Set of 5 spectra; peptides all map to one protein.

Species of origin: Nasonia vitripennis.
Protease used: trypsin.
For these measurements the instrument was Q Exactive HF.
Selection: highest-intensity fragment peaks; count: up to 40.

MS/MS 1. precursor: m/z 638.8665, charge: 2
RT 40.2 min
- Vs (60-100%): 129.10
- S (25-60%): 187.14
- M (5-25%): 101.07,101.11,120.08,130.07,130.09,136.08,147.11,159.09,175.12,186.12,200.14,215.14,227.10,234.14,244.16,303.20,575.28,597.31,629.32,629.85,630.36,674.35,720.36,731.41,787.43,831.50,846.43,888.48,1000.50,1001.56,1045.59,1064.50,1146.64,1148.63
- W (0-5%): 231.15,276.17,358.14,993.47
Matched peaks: a1 (101.11), imm(F) (120.08), y1-H2O (129.10), y1-NH3 (130.09), y1 (147.11), b2 (276.17), y5 (575.28), parent-NH3 2+ (630.36), y6 (674.35), y7 (787.43), y8 (888.48), y10 (1148.63)
Proposed sequence: KFLTLVNNAEK - 99%

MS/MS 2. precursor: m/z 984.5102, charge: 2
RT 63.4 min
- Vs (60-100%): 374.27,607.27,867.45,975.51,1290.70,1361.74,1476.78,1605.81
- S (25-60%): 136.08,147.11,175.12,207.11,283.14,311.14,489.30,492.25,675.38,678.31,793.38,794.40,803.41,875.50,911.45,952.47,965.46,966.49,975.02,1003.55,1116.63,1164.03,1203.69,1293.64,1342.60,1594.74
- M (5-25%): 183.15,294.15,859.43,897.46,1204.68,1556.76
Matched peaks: imm(Y) (136.08), y1 (147.11), a2 (207.11), y3 (374.27), y4 (489.30), b4 (492.25), b5 (607.27), y5 (675.38), b6 (678.31), y14-H2O 2+ (794.40), y14 2+ (803.41), y15 2+ (867.45), y7 (875.50), b16 2+ (911.45), b9 (965.46), parent-H2O 2+ (975.51), y8 (1003.55), y9 (1116.63), y10 (1203.69), y11 (1290.70), b12 (1293.64), y12 (1361.74), y13 (1476.78), b14 (1594.74), y14 (1605.81)
Proposed sequence: AYKEDASSLQSLWDKVK - 99%

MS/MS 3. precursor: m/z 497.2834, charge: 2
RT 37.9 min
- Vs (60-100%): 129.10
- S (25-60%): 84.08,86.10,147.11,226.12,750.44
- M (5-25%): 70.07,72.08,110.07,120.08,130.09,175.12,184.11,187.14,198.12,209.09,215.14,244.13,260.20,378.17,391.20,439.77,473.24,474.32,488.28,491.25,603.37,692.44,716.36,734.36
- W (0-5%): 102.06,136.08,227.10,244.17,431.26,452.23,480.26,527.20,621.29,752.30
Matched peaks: imm(K-NH3) (84.08), imm(L/I) (86.10), imm(E) (102.06), imm(F) (120.08), y1-H2O (129.10), y1-NH3 (130.09), y1 (147.11), int TI-CO (187.14), int TI (215.14), b2-H2O (226.12), b2-NH3 (227.10), b2 (244.13), y2 (260.20), int FET (378.17), b3 (391.20), y7-NH3 2+ (431.26), y7 2+ (439.77), y4 (474.32), parent-H2O 2+ (488.28), int FETI (491.25), y5 (603.37), b5 (621.29), b6-H2O (716.36), b6 (734.36), y6 (750.44)
Proposed sequence: DKFETIIK - 99%

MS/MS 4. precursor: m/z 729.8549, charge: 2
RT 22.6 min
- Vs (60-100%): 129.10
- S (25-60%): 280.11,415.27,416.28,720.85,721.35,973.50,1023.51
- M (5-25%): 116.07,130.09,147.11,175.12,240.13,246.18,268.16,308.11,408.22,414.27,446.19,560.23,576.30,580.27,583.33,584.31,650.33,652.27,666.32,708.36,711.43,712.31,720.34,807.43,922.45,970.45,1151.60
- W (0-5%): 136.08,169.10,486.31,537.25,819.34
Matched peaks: y1-H2O (129.10), y1-NH3 (130.09), y1 (147.11), a2 (280.11), b2 (308.11), y3 (408.22), b4 (537.25), y10 2+ (576.30), y5 (580.27), b5 (652.27), y6 (708.36), parent-H2O 2+ (720.85), parent-NH3 2+ (721.35), y7 (807.43), y8 (922.45), y9 (1023.51), y10 (1151.60)
Proposed sequence: C(cam)FKTDVKGDNFK - 99%

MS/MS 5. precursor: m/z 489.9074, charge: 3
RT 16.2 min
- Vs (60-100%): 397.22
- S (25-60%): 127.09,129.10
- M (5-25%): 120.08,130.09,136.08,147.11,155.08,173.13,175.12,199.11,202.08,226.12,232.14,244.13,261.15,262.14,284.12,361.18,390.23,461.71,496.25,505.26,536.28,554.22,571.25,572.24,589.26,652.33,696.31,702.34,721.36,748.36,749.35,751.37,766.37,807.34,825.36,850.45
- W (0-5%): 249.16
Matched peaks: imm(F) (120.08), y1-H2O (129.10), y1-NH3 (130.09), y1 (147.11), b2-NH3 (199.11), y2-H2O (244.13), y2 (262.14), y3 (390.23), y4 (505.26), b6-H2O (571.25), b6 (589.26), y5 (652.33), b7 (702.34), y6-H2O (748.36), y6-NH3 (749.35), y6 (766.37)
Proposed sequence: KSNDGSLNFDKDK - 99%

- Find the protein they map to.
  Dipeptidyl peptidase 3 (100117644, A0A7M7H393).

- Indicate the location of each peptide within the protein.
  DKFETIIK (177-184), AYKEDASSLQSLWDKVK (188-204), CFKTDVKGDNFK (256-267), KFLTLVNNAEK (395-405), KSNDGSLNFDKDK (514-526).

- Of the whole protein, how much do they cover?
  8% of the sequence (61 out of 781 residues).